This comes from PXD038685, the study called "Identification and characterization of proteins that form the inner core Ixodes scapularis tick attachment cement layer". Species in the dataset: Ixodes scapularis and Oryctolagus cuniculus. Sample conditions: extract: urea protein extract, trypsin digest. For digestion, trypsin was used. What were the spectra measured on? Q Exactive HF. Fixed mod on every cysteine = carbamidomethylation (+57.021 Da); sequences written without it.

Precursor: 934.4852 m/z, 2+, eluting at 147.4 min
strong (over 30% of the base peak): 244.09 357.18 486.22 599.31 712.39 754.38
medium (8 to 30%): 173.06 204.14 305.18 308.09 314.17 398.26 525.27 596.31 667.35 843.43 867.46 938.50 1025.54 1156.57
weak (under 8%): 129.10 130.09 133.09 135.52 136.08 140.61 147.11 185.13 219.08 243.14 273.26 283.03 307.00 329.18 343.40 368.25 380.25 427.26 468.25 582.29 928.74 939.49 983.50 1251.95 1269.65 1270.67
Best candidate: [Carbamyl]-EALELIMSAISAAGYTGK 0.90
Modified residues: carbamylation on the N-terminus; Monoisotopic mass: 1866.9397 Da; Mass error: +8.6 ppm; Intensity explained: 88%; Bonds covered: 17 of 17; Protein match: Enolase (A0A4D5RG18); Residues: 222-239; Organism: Ixodes scapularis; Measured neutral mass: 1866.956 Da
Peak labels: y1-H2O 129.10 | y1-NH3 130.09 | imm Y 136.08 | y1 147.11 | b1 173.06 | internal AL 185.13 | y2 204.14 | internal LE 243.14 | b2 244.09 | y3 305.18 | internal ALE 314.17 | a3 329.18 | b3 357.18 | internal ALEL 427.26 | y4 468.25 | b4 486.22 | y5 525.27 | y6 596.31 | b5 599.31 | y7 667.35 | b6 712.39 | y8 754.38 | b7 843.43 | y9 867.46 | y10 938.50 | b9-H2O 983.50 | y11 1025.54 | y12 1156.57 | y13 1269.65 | y13 13C 1270.67